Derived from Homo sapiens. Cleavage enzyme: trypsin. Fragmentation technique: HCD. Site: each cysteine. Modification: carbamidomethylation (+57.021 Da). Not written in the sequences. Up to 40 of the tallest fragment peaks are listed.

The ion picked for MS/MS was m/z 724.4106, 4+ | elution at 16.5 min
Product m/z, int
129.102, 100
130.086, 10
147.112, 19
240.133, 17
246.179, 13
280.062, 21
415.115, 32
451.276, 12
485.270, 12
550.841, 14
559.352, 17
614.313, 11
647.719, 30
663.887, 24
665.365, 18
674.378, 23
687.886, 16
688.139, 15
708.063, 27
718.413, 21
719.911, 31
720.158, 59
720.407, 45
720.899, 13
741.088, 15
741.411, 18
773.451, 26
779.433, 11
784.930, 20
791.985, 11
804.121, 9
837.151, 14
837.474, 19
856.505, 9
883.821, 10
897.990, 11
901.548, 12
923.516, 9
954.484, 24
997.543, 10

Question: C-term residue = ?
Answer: Lysine, K.

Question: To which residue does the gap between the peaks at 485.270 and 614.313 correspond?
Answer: gap=129.043; residue=glutamate (E); residue mass=129.043

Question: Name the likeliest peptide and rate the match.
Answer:
  AGEKVEKPDTKEKKPEAKKVDAGGKVK - 99%

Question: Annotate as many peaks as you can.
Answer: y1-H2O at 129.102, y1-NH3 at 130.086, y1 at 147.112, y2 at 246.179, y9(2+) at 451.276, b5 at 485.270, y11(2+) at 550.841, y6 at 559.352, b6 at 614.313, y18(3+) at 647.719, y13(2+) at 663.887, b18(3+) at 665.365, y7 at 674.378, b19(3+) at 708.063, y20(3+) at 718.413, precursor-H2O(4+) at 719.911, precursor-NH3(4+) at 720.158, precursor-NH3(4+) 13C at 720.407, b20(3+) at 741.088, y8 at 773.451, b21(3+) at 779.433, b14(2+) at 784.930, y15(2+) at 791.985, y22(3+) at 804.121, y23(3+) at 837.151, y16(2+) at 856.505, b25(3+) at 883.821, b16(2+) at 897.990, y9 at 901.548, b9 at 954.484, b18(2+) at 997.543